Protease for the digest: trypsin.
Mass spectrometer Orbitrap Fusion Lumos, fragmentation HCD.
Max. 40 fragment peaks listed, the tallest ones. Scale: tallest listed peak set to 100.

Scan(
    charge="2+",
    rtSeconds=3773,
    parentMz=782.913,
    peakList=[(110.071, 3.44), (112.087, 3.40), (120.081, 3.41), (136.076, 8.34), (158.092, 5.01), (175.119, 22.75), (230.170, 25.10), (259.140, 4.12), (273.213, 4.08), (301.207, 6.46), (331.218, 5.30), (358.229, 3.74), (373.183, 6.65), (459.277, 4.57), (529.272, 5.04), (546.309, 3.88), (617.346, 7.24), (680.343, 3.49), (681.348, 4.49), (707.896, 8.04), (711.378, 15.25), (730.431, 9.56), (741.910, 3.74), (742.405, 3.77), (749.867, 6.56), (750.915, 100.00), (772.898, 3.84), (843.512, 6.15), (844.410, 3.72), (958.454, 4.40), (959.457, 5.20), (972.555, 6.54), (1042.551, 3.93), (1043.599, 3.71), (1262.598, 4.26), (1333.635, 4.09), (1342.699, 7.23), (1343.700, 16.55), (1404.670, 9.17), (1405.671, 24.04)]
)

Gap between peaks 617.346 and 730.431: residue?
The spacing comes out at 113.085. That corresponds to leucine or isoleucine (L/I), residue mass 113.084.

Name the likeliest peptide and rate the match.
{"(tmt)-TQSALLEAM(ox)AER": "firm"}

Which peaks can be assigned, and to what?
112.09 imm R-NH3
158.09 y1-NH3
175.12 y1
230.17 cleaved tag
331.22 b1
459.28 b2
529.27 y5-CH4SO
546.31 b3
617.35 b4
730.43 b5
750.92 parent-CH4SO^2+
843.51 b6
972.56 b7
1042.55 y10-CH4SO
1043.60 b8

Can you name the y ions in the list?
y1.